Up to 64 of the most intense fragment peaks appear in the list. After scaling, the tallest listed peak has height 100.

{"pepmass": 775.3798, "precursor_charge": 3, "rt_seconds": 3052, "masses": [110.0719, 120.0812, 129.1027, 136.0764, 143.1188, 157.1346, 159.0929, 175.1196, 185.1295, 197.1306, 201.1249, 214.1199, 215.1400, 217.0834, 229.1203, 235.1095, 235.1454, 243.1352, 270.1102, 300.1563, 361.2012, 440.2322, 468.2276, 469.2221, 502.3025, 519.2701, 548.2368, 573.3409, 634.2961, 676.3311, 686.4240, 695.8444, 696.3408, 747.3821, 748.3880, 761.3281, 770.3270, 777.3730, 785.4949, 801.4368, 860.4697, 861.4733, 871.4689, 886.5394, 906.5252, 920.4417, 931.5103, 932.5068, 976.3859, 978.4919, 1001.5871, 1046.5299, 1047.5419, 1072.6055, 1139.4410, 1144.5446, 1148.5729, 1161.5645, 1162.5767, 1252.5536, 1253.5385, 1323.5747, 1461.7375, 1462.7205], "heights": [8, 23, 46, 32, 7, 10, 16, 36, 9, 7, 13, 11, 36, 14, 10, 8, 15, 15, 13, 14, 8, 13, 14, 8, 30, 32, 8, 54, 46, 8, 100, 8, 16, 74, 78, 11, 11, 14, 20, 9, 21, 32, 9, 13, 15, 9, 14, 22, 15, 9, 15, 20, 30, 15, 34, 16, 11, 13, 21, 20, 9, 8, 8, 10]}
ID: VYTNDHMDYIADTVIAVLDR
Est. probability: 0.99
Mods: none | Elemental formula: C102H158N26O34S | Error: +0.9 ppm | Backbone bonds with an ion: 10 of 19 | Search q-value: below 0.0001 | Taxon: Nitratidesulfovibrio vulgaris | Measured neutral mass: 2323.118 Da | Order not shown by the fragments: V1-D8, V17-D19
Ions assigned:
Imm-H	110.0719
Imm-Y	136.0764
y1	175.1196
a2	235.1454
y4	502.3025
y5	573.3409
y6	686.4240
b13-H2O^2+	761.3281
b13^2+	770.3270
y7	785.4949
y8	886.5394
b8	976.3859
y10	1072.6055
b9	1139.4410
prec^2+	1162.5767
b10	1252.5536
b11	1323.5747
Probably co-isolated: ELGWKPSFTDIDAIIDSAWR/3 at m/z 774.06, with b2 243.1352, b3 300.1563, y2 361.2012, y4 519.2701, y5 634.2961, y6 747.3821, y7 860.4697, y8 931.5103, b9 1046.5299, b10 1161.5645

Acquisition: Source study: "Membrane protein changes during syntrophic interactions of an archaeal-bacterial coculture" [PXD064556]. Organisms in this study: Nitratidesulfovibrio vulgaris str. Hildenborough and Methanococcus maripaludis S2. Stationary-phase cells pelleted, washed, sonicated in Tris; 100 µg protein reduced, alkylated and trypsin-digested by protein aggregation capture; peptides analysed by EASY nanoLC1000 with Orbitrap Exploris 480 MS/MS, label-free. Experimental condition: material: whole cells; medium: CCMA medium, anaerobic, 37 °C; time: stationary phase. Proteins were proteolysed with trypsin. The measurements used Orbitrap Exploris 480 as the mass spectrometer and HCD for fragmentation.